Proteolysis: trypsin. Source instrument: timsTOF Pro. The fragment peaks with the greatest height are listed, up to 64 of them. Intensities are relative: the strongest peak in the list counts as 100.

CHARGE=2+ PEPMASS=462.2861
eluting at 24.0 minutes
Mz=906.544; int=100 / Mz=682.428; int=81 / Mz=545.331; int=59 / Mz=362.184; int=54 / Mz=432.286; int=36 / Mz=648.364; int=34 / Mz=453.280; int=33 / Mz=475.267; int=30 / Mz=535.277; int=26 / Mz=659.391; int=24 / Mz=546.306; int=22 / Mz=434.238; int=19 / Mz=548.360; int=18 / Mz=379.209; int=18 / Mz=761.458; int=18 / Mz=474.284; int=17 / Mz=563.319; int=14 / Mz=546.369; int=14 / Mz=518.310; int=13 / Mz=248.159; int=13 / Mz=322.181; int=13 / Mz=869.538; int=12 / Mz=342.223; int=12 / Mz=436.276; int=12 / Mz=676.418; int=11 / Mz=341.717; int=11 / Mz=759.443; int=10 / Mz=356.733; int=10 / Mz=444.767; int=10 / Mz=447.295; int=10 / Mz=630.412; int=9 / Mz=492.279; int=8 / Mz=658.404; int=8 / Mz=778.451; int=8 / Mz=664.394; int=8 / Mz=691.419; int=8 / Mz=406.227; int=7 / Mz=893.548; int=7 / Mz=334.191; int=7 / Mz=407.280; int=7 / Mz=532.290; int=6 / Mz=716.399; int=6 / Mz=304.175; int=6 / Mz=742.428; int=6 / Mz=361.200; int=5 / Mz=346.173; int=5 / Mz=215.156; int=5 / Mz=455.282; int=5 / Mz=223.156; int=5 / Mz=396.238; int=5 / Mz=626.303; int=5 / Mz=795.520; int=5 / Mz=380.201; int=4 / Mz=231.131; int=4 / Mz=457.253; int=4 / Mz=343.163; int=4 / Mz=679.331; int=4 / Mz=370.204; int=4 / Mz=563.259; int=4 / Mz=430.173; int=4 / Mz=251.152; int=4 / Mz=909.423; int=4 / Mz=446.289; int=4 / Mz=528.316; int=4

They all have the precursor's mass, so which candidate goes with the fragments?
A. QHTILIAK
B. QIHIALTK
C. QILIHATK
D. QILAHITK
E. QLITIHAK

It's B: QIHIALTK. Ion matches (b and y): 1 for A, 8 for B, 5 for C, 6 for D and 3 for E.

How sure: very high, 99%
Peak assignments: internal IH-CO 223.156; y2-NH3 231.131; y2 248.159; internal IH 251.152; y6(2+) 341.717; b3-H2O 361.200; b3-NH3 362.184; b3 379.209; y4 432.286; precursor-H2O(2+) 453.280; b4-H2O 474.284; b4-NH3 475.267; b5-NH3 546.306; b5 563.319; b6-H2O 658.404; b6-NH3 659.391; b6 676.418; y6 682.428; b7-H2O 759.443; y7 795.520